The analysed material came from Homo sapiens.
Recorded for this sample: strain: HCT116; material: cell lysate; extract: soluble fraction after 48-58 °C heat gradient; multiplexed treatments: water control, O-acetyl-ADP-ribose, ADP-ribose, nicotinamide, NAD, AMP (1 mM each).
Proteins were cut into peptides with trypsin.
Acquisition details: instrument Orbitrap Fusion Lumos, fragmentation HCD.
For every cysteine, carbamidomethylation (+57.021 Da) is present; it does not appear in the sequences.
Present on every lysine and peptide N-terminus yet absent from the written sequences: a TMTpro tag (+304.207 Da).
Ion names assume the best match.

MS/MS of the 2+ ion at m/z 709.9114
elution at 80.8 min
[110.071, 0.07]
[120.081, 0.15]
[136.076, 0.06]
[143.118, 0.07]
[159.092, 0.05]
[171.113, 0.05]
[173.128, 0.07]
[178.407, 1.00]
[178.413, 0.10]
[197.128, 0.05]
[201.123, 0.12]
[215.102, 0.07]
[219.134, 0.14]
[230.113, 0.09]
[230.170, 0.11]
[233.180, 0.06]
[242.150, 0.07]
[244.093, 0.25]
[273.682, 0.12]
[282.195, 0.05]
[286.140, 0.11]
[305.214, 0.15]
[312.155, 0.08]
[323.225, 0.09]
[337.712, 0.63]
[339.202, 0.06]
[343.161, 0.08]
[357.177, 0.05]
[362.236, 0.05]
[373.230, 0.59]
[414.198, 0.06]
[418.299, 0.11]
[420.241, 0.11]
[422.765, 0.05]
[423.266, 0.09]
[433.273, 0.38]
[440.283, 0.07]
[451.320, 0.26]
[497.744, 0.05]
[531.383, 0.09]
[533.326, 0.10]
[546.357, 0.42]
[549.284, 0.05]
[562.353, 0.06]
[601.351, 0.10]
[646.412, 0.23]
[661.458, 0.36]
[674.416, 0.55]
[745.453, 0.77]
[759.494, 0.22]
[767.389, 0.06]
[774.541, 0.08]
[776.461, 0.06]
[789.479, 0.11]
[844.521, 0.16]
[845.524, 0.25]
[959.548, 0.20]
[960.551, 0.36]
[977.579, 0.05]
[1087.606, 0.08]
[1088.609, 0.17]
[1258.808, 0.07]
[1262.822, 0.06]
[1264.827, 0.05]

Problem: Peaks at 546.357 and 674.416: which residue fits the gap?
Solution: With a residue mass of 128.059, glutamine (Q) matches the gap of 128.059.

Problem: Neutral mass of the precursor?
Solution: Computed: 1417.808 Da. Method: (m/z − 1.00728) × 2.

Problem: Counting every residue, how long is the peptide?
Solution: It contains 11 residues.

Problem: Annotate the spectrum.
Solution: y2 = 219.134; b1 = 362.236; b2 = 433.273; b3 = 546.357; b4 = 674.416; b5 = 745.453; b6 = 844.521; b7 = 959.548; b8 = 1087.606; y2-H2O = 201.123; internal AVD = 286.140; internal VDQ = 343.161; internal DQL = 357.177; internal QAVD = 414.198; intact tag = 305.214

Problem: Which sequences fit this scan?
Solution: GALQAVDQLSL
Estimated probability: 99%
Lower-ranked matches: none in contention

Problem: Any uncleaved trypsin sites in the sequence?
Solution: None present.

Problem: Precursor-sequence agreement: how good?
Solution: theoretical_mz=709.9123; error=-1.3 ppm.

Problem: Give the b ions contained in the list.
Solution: b1, b2, b3, b4, b5, b6, b7 and b8.

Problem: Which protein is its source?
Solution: 2-hydroxyacyl-CoA lyase 2 (ILVBL, A1L0T0), residues 158 to 168.